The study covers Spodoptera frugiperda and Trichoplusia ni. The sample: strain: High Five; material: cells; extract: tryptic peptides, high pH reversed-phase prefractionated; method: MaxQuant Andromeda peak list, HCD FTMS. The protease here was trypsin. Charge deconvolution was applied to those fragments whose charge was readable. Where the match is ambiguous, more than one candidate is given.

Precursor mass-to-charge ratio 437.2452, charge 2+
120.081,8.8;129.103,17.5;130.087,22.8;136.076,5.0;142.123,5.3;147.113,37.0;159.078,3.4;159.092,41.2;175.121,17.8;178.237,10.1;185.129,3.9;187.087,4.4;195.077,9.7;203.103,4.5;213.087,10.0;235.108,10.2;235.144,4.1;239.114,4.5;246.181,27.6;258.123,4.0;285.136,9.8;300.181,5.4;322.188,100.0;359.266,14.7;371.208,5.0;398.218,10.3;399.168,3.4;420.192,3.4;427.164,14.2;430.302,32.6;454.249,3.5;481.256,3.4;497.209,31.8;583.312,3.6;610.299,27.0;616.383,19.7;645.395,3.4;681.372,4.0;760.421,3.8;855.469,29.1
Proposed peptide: QEWALVK
Estimated confidence: confident, 98%
Formula: C41H64N10O11; Backbone bonds with an ion: 5 of 6; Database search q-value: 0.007; Order not shown by the fragments: Q1-E2
Marked peaks: 129.103 -> y1-18, 130.087 -> y1-17, 147.113 -> y1, 159.092 -> Imm-W, 185.129 -> internal AL, 246.181 -> y2, 258.123 -> internal WA, 300.181 -> y5-17^2+, 359.266 -> y3, 371.208 -> internal WAL, 427.164 -> b3-17, 430.302 -> y4, 497.209 -> b4-18, 610.299 -> b5-18, 616.383 -> y5